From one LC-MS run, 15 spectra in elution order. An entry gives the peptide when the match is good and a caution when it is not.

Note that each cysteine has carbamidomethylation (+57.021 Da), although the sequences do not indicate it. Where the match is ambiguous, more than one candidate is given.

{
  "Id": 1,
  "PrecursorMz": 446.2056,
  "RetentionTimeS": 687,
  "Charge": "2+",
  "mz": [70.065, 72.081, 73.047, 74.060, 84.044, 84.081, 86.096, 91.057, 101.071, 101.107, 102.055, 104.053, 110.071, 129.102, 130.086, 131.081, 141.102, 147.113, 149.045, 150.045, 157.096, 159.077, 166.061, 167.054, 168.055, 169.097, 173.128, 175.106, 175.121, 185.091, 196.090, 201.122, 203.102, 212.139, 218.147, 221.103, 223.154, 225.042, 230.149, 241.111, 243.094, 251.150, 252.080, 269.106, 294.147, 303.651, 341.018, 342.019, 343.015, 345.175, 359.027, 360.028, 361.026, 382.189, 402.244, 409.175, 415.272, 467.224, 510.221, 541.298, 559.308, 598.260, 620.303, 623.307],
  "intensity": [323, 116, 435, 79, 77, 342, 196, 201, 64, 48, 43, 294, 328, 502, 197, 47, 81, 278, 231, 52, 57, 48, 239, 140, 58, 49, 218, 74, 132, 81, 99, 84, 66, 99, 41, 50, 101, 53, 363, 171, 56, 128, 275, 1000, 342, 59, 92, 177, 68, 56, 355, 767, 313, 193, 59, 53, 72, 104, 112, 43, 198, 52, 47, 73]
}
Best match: MHITDM[+15.9949]K
Estimated probability: 0.99
Monoisotopic mass: 890.3990 Da
Annotated peaks: Imm-T at 74.060, Imm-K-NH3 at 84.081, Imm-L/I at 86.096, Imm-K at 101.107, Imm-M at 104.053, Imm-H at 110.071, y1-H2O at 129.102, y1-NH3 at 130.086, y1 at 147.113, y2-CH4SO at 230.149, a2 at 241.111, b2 at 269.106, y2 at 294.147, y3-CH4SO at 345.175, b3 at 382.189, y3 at 409.175, int. HITD at 467.224, y4 at 510.221, y5-CH4SO at 559.308, b5 at 598.260, y5 at 623.307

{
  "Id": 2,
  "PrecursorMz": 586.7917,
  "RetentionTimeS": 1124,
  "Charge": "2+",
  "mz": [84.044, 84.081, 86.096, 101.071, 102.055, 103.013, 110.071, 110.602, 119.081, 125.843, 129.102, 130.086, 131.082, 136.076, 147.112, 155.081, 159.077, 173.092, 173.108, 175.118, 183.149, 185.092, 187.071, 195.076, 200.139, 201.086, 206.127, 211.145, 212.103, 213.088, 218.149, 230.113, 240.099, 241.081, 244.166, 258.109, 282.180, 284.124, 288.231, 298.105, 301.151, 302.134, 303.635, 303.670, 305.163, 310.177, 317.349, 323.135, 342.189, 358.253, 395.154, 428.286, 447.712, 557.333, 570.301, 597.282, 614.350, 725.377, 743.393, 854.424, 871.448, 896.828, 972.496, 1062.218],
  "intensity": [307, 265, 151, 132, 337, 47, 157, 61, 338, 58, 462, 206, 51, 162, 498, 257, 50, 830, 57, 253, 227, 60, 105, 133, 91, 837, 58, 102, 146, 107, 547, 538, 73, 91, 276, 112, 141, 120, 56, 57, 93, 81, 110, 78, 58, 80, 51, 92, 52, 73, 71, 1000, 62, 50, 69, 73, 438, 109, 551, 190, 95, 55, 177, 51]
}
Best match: AETQEGEPIAK
Estimated probability: 0.99
Monoisotopic mass: 1171.5721 Da
Annotated peaks: Imm-E-H2O at 84.044, Imm-K-NH3 at 84.081, Imm-L/I at 86.096, Imm-Q at 101.071, Imm-E at 102.055, y1-H2O at 129.102, y1-NH3 at 130.086, y1 at 147.112, int. EG-CO at 159.077, a2 at 173.092, int. PI-CO at 183.149, int. EG at 187.071, y2-H2O at 200.139, b2 at 201.086, int. PI at 211.145, int. TQ-H2O at 212.103, y2 at 218.149, int. TQ at 230.113, int. QE-H2O at 240.099, int. QE at 258.109, int. PIA at 282.180, b3-H2O at 284.124, b3 at 302.134, y4 at 428.286, y5 at 557.333, y6 at 614.350, y7-H2O at 725.377, y7 at 743.393, y8-NH3 at 854.424, y8 at 871.448, y9 at 972.496

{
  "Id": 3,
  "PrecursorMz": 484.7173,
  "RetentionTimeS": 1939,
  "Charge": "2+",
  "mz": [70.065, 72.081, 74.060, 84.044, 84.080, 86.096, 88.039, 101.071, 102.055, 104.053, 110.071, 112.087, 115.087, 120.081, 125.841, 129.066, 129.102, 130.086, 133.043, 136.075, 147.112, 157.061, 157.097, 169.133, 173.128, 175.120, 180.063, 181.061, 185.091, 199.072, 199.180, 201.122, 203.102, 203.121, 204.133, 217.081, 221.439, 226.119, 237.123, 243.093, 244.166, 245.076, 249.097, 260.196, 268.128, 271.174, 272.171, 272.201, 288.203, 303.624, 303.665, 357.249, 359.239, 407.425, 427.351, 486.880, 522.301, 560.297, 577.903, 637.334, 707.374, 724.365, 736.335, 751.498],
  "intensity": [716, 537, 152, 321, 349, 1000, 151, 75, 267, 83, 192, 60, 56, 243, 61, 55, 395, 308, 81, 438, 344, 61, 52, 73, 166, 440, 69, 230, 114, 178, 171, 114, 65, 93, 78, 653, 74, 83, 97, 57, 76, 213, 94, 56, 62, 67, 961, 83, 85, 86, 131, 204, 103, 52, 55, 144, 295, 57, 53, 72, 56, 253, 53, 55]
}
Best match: DESDYALR
Estimated probability: 0.99
Monoisotopic mass: 967.4247 Da
Annotated peaks: Imm-E-H2O at 84.044, Imm-L/I at 86.096, a1 at 88.039, Imm-E at 102.055, Imm-R-NH3 at 112.087, Imm-Y at 136.075, y1 at 175.120, a2 at 217.081, b2 at 245.076, y2-NH3 at 271.174, y2 at 288.203, y3 at 359.239, y4 at 522.301, y5 at 637.334, y6 at 724.365

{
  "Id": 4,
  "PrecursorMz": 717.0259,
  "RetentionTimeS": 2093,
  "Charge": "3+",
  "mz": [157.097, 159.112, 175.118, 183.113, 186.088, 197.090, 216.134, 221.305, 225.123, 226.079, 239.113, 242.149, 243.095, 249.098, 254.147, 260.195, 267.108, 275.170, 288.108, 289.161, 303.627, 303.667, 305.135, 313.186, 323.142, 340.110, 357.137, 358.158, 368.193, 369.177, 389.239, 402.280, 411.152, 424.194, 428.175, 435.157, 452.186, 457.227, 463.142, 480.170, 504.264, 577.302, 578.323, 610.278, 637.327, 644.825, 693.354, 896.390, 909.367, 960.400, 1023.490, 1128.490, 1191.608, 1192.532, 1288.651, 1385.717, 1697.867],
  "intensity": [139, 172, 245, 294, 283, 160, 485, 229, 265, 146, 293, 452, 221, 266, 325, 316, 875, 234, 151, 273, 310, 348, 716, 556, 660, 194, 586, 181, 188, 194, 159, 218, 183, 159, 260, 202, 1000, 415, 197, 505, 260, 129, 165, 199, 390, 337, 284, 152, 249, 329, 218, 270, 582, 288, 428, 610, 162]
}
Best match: GQHEPSKPPPAGETVTGGFGAK
Estimated probability: 0.90
Monoisotopic mass: 2148.0600 Da
Annotated peaks: b2 at 186.088, y3 at 275.170, b3-H2O at 305.135, int. PSK at 313.186, b3 at 323.142, a4 at 424.194, b4-NH3 at 435.157, b4 at 452.186, y7 at 637.327, y14²⁺ at 644.825, y15²⁺ at 693.354, y13 at 1191.608, y14 at 1288.651, y15 at 1385.717, y18 at 1697.867

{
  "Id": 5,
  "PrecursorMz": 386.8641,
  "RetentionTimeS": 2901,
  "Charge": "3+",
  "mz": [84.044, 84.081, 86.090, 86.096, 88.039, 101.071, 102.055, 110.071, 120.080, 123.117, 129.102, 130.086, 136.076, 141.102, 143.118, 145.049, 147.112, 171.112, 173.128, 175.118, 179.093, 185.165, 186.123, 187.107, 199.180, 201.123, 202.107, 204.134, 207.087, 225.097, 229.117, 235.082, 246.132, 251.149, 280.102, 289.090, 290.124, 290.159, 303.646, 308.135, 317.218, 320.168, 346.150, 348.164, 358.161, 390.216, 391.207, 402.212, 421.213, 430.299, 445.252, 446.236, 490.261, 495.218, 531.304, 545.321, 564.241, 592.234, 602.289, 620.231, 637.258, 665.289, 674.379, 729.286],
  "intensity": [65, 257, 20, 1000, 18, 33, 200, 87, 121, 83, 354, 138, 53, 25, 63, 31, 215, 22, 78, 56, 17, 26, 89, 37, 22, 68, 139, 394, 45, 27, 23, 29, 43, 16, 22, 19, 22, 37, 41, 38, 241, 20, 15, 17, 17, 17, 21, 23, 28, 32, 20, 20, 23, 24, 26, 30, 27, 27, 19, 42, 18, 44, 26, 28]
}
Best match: M[+15.9949]SHLEDILGK
Estimated probability: 0.99
Monoisotopic mass: 1157.5751 Da
Annotated peaks: Imm-E-H2O at 84.044, Imm-K-NH3 at 84.081, Imm-L/I at 86.096, Imm-D at 88.039, Imm-E at 102.055, Imm-H at 110.071, y1-H2O at 129.102, y1-NH3 at 130.086, int. LG-CO at 143.118, y1 at 147.112, int. LG at 171.112, y2-H2O at 186.123, y2-NH3 at 187.107, int. DI-CO at 201.123, y2 at 204.134, int. SH-H2O at 207.087, int. SH at 225.097, int. DI at 229.117, int. HL at 251.149, b3-CH4SO at 308.135, y3 at 317.218, int. LED at 358.161, y4 at 430.299, int. HLED at 495.218, b6-CH4SO at 665.289, b6 at 729.286

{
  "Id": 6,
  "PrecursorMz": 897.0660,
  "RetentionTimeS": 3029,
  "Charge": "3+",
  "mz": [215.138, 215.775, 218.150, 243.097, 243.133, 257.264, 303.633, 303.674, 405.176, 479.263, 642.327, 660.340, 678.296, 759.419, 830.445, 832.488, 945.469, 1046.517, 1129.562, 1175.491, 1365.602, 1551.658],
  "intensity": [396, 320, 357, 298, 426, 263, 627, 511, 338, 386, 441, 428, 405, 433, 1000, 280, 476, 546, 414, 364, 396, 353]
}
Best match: ELVHYYEQTSDM[+15.9949]MTDAVNENRK
Estimated probability: 0.55
Lower-ranked matches: ELVHYYEQTSDMM[+15.9949]TDAVNENRK [0.35]
These differ only in where the modification sits.
Annotated peaks (first sequence): a2 at 215.138, b2 at 243.133, b4 at 479.263, b5 at 642.327, y5 at 660.340, y7 at 830.445, y8 at 945.469, y9 at 1046.517, b11 at 1365.602

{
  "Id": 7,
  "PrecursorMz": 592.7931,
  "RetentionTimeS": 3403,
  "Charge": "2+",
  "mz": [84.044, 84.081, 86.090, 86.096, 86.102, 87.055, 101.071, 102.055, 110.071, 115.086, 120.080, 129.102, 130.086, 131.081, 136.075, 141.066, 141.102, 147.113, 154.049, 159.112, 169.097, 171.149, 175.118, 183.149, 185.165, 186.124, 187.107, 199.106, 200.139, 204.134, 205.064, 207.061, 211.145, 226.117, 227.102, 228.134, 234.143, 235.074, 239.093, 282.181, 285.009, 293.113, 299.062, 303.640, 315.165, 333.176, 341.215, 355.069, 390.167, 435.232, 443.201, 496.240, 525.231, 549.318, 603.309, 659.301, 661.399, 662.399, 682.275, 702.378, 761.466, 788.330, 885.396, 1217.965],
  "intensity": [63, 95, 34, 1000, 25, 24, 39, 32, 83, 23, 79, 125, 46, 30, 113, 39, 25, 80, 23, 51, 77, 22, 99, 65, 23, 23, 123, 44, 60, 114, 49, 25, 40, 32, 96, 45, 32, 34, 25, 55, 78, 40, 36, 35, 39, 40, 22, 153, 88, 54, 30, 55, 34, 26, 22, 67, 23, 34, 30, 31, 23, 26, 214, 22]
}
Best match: VSIPEYYEGK
Estimated probability: 0.99
Monoisotopic mass: 1183.5761 Da
Annotated peaks: Imm-E-H2O at 84.044, Imm-K-NH3 at 84.081, Imm-L/I at 86.096, Imm-E at 102.055, y1-H2O at 129.102, y1-NH3 at 130.086, Imm-Y at 136.075, y1 at 147.113, a2 at 159.112, b2-H2O at 169.097, int. IP-CO at 183.149, y2-H2O at 186.124, b2 at 187.107, int. PE-CO at 199.106, y2 at 204.134, int. IP at 211.145, int. PE at 227.102, b3-H2O at 282.181, int. EY at 293.113, y3-H2O at 315.165, y3 at 333.176, int. PEY at 390.167, y7²⁺ at 443.201, y4 at 496.240, y5 at 659.301, y7 at 885.396

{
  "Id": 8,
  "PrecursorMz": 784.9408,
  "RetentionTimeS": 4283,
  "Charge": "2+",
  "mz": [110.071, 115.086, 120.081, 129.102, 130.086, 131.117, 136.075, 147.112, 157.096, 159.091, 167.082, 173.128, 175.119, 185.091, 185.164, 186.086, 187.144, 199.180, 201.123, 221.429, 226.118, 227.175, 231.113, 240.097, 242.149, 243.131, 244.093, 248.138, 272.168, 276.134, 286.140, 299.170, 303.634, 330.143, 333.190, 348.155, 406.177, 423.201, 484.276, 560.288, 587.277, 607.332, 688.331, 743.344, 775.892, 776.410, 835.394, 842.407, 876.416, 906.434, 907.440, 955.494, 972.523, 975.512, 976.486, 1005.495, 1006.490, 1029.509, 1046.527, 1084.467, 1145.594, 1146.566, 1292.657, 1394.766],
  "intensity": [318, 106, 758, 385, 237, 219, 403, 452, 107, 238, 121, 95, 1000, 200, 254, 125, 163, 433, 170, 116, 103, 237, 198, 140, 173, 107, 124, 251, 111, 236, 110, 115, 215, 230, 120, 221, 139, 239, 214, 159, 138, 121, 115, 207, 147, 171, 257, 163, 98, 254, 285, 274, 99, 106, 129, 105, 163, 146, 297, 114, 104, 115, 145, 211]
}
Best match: LLEQILVAENRDR
Estimated probability: 0.99
Monoisotopic mass: 1567.8682 Da
Annotated peaks: y1 at 175.119, a2 at 199.180, b2 at 227.175, b4 at 484.276, y4 at 560.288, y10²⁺ at 607.332, y6-NH3 at 743.344, y7-NH3 at 842.407, y8-NH3 at 955.494, y8 at 972.523, b12 at 1394.766
Probable co-eluting peptide: QFFVAVEREEWK (2+), giving y1 at 147.112, b2 at 276.134, y2 at 333.190, b3 at 423.201, y6 at 876.416, y8 at 1046.527, y9 at 1145.594, y10 at 1292.657

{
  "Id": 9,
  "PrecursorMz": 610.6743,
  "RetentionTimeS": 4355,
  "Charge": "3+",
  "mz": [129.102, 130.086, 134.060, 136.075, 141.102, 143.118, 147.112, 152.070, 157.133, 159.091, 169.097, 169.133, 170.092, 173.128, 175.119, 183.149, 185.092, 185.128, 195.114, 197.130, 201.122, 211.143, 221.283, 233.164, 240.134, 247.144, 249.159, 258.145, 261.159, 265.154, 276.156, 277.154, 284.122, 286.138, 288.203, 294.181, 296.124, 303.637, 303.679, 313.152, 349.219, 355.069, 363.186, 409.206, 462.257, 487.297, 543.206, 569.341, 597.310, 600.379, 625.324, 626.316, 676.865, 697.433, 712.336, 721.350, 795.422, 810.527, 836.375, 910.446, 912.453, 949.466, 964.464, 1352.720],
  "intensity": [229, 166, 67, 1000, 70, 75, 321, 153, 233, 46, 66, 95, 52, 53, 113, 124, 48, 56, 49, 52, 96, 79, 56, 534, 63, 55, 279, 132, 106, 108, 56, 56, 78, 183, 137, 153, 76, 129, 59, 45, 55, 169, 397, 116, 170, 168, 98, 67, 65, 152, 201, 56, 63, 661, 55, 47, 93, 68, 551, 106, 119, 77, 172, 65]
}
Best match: ALPPVPSQDDIPLSRPK
Estimated probability: 0.90
Monoisotopic mass: 1829.0047 Da
Annotated peaks: y1-H2O at 129.102, y1-NH3 at 130.086, y1 at 147.112, a2 at 157.133, b2 at 185.128, int. PPV at 294.181, int. PSQ at 313.152, y6²⁺ at 349.219, y4 at 487.297, int. PSQDD at 543.206, y5 at 600.379, y12²⁺ at 676.865, y6 at 697.433, y7 at 810.527, y12 at 1352.720

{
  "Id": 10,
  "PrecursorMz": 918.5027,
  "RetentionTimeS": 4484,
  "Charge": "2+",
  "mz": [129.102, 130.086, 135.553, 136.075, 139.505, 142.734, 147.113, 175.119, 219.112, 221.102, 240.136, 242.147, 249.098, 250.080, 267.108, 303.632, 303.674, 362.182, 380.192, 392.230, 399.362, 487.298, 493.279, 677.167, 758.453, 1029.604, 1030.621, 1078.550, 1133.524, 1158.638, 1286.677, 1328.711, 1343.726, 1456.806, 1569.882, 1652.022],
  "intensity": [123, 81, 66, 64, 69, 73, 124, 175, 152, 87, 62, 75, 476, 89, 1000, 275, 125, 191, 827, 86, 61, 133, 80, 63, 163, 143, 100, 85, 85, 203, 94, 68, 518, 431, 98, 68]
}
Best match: EHIIGQESAIATVGAAIR
Estimated probability: 0.90
Monoisotopic mass: 1834.9901 Da
Annotated peaks: y1 at 175.119, b2-H2O at 249.098, b2 at 267.108, b3-H2O at 362.182, b3 at 380.192, y5 at 487.298, b4 at 493.279, y8 at 758.453, y11 at 1029.604, b10 at 1078.550, y12 at 1158.638, y14 at 1343.726, y15 at 1456.806, y16 at 1569.882

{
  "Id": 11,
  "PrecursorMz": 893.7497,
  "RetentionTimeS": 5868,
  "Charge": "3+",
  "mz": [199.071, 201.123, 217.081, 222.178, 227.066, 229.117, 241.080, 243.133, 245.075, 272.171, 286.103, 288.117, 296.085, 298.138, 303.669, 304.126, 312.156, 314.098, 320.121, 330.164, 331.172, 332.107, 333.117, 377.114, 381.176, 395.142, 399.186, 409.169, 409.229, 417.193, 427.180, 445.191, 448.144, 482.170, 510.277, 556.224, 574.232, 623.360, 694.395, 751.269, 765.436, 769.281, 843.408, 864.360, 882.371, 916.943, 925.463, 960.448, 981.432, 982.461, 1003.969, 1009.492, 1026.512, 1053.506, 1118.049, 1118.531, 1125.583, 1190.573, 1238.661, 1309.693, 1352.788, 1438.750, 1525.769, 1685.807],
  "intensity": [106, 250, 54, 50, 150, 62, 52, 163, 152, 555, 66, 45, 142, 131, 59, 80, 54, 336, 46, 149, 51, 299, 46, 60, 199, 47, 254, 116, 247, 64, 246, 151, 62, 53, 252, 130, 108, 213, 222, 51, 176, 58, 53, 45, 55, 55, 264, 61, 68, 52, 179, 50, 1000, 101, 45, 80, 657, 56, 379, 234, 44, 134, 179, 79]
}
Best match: EDSLEVSSFCSEALVTCAALTHPR
Estimated probability: 0.99
Monoisotopic mass: 2678.2316 Da
Annotated peaks: int. SL at 201.123, a2 at 217.081, b2-H2O at 227.066, int. EV at 229.117, int. LE at 243.133, b2 at 245.075, y2 at 272.171, int. SEA at 288.117, y5-NH3²⁺ at 303.669, int. SLE-H2O at 312.156, b3-H2O at 314.098, int. SLE at 330.164, b3 at 332.107, int. CSE at 377.114, y3 at 409.229, b4-H2O at 427.180, b4 at 445.191, int. SSFC at 482.170, y4 at 510.277, b5-H2O at 556.224, b5 at 574.232, y5 at 623.360, y6 at 694.395, y7 at 765.436, y15²⁺ at 843.408, y16²⁺ at 916.943, y8 at 925.463, y17²⁺ at 960.448, y18²⁺ at 1003.969, y9-NH3 at 1009.492, y9 at 1026.512, y19²⁺ at 1053.506, y10 at 1125.583, y11 at 1238.661, y12 at 1309.693, y13 at 1438.750, y14 at 1525.769, y15 at 1685.807

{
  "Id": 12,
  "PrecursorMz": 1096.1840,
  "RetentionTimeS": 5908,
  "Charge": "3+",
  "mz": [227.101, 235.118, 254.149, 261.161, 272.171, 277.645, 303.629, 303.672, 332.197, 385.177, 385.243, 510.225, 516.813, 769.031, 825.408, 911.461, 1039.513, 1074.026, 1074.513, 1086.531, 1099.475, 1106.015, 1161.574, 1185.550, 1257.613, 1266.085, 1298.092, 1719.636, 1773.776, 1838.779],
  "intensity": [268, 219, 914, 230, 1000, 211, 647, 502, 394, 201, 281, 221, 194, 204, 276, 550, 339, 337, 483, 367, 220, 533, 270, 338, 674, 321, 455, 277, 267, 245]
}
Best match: GTLIGYSPEGTPLYNFM[+15.9949]GDAFQHSSQSIPR
Estimated probability: 0.60
Lower-ranked matches: other [0.40]
Annotated peaks: int. PE at 227.101, b3-H2O at 254.149, y2 at 272.171, b4 at 385.243, y8 at 911.461, y9 at 1039.513, y19²⁺ at 1106.015, y11 at 1257.613, y23-CH4SO²⁺ at 1266.085, y23²⁺ at 1298.092

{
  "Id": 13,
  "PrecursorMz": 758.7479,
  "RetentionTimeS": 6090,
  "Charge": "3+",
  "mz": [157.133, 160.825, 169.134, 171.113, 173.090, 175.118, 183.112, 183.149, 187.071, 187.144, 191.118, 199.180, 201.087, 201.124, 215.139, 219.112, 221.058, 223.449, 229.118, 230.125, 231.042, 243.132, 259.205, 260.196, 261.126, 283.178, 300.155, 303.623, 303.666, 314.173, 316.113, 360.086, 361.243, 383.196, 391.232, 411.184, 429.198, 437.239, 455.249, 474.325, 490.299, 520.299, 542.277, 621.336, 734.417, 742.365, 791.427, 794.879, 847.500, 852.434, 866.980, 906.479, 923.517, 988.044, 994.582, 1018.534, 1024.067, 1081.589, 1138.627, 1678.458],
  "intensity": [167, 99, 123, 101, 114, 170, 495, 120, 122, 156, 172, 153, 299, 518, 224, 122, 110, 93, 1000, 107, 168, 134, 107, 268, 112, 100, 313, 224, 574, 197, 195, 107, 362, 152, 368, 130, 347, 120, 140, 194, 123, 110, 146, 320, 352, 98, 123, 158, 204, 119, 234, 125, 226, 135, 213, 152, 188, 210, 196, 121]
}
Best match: LDAELIQYREDLNQVITIK
Estimated probability: 0.90
Monoisotopic mass: 2273.2267 Da
Annotated peaks: a2 at 201.124, b2 at 229.118, y2 at 260.196, b3 at 300.155, int. DAE at 316.113, y3 at 361.243, b4-H2O at 411.184, b4 at 429.198, y4 at 474.325, b5 at 542.277, y14²⁺ at 866.980, y15²⁺ at 923.517, y16²⁺ at 988.044

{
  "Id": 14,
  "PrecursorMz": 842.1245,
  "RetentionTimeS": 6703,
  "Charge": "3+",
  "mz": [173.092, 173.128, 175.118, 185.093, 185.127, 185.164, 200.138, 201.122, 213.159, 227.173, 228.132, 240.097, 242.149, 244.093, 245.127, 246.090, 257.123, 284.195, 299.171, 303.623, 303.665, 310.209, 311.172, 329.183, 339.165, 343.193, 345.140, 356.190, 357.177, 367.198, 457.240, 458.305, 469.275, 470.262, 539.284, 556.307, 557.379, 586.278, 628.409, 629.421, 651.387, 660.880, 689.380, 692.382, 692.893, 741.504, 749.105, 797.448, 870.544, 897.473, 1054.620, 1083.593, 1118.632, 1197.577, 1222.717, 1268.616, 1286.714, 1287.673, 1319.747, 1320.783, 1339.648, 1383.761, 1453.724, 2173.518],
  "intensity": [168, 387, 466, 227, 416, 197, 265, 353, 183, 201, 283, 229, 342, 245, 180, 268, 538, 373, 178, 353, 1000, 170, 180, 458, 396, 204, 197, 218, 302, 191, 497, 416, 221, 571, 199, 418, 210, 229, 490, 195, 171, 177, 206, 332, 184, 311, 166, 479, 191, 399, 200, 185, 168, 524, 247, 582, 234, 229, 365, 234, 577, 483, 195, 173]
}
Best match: SIQQVLQTQDPPATM[+15.9949]ELAVAVLR
Estimated probability: 0.90
Monoisotopic mass: 2523.3367 Da
Annotated peaks: a2 at 173.128, y1 at 175.118, b2 at 201.122, int. AVA at 242.149, int. LAV at 284.195, b3-H2O at 311.172, b3 at 329.183, int. LQT at 343.193, int. TQD at 345.140, int. QQV at 356.190, int. PPAT at 367.198, b4 at 457.240, y4 at 458.305, int. IQQV at 469.275, b5-NH3 at 539.284, b5 at 556.307, y5 at 557.379, y6 at 628.409, b6-H2O at 651.387, y13²⁺ at 692.382, y7 at 741.504, b7 at 797.448, y8 at 870.544, y10-CH4SO at 1054.620, y10 at 1118.632, y12-CH4SO at 1222.717, y12 at 1286.714, y13 at 1383.761

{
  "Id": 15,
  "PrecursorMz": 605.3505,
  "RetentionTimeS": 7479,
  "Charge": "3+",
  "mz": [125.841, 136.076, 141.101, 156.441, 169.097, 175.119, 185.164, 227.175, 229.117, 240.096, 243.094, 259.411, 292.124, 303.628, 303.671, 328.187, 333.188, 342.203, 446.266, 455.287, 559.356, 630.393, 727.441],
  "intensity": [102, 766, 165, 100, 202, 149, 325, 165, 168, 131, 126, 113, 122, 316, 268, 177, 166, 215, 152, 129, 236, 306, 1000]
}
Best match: VLDILLEQYPALITGR
Estimated probability: 0.90
Monoisotopic mass: 1813.0349 Da
Annotated peaks: Imm-Y at 136.076, int. PA-CO at 141.101, int. PA at 169.097, y1 at 175.119, a2 at 185.164, int. IL at 227.175, int. LD at 229.117, b3 at 328.187, y3 at 333.188, int. LDI at 342.203, y4 at 446.266, int. LDIL at 455.287, y5 at 559.356, y6 at 630.393, y7 at 727.441

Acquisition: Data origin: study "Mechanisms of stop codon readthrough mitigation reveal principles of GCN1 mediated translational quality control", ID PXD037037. The study covers Caenorhabditis elegans and Homo sapiens. Digestion was done with trypsin. Precursors were fragmented using HCD; instrument: Q Exactive HF.